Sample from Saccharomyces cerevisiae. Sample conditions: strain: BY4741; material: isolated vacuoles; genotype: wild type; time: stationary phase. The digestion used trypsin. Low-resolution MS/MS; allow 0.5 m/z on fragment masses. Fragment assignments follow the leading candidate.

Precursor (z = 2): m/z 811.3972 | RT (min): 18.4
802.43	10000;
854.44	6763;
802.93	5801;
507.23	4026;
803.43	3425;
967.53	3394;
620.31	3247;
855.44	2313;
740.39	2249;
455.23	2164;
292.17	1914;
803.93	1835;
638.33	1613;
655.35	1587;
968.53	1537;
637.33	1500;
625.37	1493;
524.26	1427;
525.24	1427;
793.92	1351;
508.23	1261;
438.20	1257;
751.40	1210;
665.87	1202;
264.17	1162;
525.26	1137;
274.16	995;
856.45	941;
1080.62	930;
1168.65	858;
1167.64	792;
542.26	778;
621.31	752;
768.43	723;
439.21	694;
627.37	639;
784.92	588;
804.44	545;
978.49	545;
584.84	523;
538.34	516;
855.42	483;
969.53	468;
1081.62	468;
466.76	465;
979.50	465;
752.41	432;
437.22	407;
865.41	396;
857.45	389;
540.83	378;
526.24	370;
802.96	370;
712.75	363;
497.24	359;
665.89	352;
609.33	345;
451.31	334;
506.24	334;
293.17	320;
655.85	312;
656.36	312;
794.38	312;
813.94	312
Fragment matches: y3 at 451.31 | y4 at 538.34 | y5 at 625.37 | y6 at 740.39 | y7 at 854.44 | y8 at 967.53 | y9 at 1080.62 | y9++ at 540.83 | y10 at 1167.64 | y11++ at 665.87 | b2 at 292.17 | b3 at 455.23 | b4 at 542.26 | b5 at 655.35 | b6 at 768.43 | b2-H2O at 274.16 | b3-H2O at 437.22 | b3-NH3 at 438.20 | b4-H2O at 524.26 | b4-NH3 at 525.24 | b5-H2O at 637.33 | b5-NH3 at 638.33 | b6-NH3 at 751.40 | b7-NH3 at 865.41 | a2 at 264.17 | a5 at 627.37 | p-H2O++ at 802.43 | b6-NH3 13C at 752.41 | y7 13C at 855.42 | y8 13C at 968.53 | y9 13C at 1081.62
Candidates:
1. QYYSLINDSSYLR: 99%
Modifications: none
Elemental formula: C73H108N18O24
Precursor error: +0.9 ppm
Matched intensity: 58%
Bond coverage: 9 of 12
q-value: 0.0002
Protein's organism: Saccharomyces cerevisiae
Residues whose order the peaks leave open: Q1-Y2, Y11-R13